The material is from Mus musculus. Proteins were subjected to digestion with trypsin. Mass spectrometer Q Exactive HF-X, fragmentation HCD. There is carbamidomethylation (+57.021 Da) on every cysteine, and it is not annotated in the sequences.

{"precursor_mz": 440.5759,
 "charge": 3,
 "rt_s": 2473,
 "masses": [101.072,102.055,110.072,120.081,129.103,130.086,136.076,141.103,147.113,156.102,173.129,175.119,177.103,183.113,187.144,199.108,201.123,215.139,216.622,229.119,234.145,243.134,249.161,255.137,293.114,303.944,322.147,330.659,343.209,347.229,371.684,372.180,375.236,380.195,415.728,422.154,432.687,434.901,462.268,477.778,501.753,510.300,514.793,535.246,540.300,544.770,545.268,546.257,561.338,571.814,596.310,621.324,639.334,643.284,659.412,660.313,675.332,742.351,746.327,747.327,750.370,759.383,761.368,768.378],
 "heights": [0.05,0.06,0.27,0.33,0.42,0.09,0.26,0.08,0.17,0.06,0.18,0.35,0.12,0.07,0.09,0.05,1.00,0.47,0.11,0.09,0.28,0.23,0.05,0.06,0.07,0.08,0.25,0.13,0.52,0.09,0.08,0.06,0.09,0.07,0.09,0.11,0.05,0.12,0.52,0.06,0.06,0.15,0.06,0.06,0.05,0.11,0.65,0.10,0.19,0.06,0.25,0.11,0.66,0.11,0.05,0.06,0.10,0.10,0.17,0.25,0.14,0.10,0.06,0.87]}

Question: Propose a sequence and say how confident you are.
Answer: KMREDVVSSIR - 0.99

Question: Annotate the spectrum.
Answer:
Imm-E 102.06
y1 175.12
b5-NH3 2+ 322.15
b5 2+ 330.66
b6-NH3 2+ 371.68
y3 375.24
b6 2+ 380.20
precursor-NH3 3+ 434.90
y4 462.27
y5 561.34
y10 2+ 596.31
b5-NH3 643.28
b5 660.31
b6-NH3 742.35
b6 759.38
Probable second peptide in the scan: IEEYISK (2+, m/z 441.23): y1 147.11, y2 234.15, b2 243.13, y3 347.23, b3 372.18, y5 639.33, y6 768.38